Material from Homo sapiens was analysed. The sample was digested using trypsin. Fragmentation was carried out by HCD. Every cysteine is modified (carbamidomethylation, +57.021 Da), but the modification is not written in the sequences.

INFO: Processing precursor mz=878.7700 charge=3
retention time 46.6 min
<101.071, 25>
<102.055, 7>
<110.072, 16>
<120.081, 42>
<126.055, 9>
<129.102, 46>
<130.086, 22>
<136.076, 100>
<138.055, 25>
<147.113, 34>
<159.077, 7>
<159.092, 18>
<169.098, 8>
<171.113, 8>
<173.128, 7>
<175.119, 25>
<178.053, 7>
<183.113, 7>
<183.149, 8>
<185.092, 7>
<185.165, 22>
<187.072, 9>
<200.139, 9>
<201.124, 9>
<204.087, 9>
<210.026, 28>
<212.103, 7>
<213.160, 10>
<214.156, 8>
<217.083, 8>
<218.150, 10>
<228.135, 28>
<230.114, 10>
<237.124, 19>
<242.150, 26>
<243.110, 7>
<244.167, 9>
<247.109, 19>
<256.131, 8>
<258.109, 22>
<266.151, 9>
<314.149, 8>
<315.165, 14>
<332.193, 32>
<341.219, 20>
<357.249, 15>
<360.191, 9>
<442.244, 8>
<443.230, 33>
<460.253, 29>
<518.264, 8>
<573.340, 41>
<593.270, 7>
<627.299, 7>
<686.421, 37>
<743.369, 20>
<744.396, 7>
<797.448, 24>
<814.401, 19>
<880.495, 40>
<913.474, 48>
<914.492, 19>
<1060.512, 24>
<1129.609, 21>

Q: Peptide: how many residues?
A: It contains 23 residues.

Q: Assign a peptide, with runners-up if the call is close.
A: YTLLHDAVM[Oxidation]STQESEVQLLQNAK [90%]

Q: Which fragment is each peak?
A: 101.071 = imm(Q); 102.055 = imm(E); 110.072 = imm(H); 129.102 = y(1)-H2O; 130.086 = y(1)-NH3; 136.076 = imm(Y); 147.113 = y(1); 159.077 = int DA-CO; 171.113 = int AV; 187.072 = int DA; 200.139 = y(2)-H2O; 201.124 = y(2)-NH3; 212.103 = int TQ-H2O; 214.156 = int QL-CO; 217.083 = int ES; 218.150 = y(2); 228.135 = int VQ; 230.114 = int TQ; 237.124 = a(2); 242.150 = int QL; 243.110 = int QN; 247.109 = b(2)-H2O; 258.109 = int QE; 314.149 = int QNA; 315.165 = y(3)-NH3; 332.193 = y(3); 341.219 = int VQL; 360.191 = b(3)-H2O; 442.244 = y(4)-H2O; 443.230 = y(4)-NH3; 460.253 = y(4); 573.340 = y(5); 686.421 = y(6); 743.369 = b(6); 744.396 = y(13)++; 797.448 = y(7)-NH3; 814.401 = b(7); 913.474 = b(8); 1060.512 = b(9); 1129.609 = y(10)

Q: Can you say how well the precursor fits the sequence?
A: Theoretical m/z = 878.7742, thus error = -4.7 ppm.

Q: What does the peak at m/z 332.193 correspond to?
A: The peak at m/z 332.193 is assigned to y(3), which represents the last 3 residues (NAK), charge 1+.

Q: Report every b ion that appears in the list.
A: b6, b7, b8 and b9.

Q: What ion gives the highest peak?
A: m/z 136.076 is labelled imm(Y), which refers to the immonium ion of tyrosine.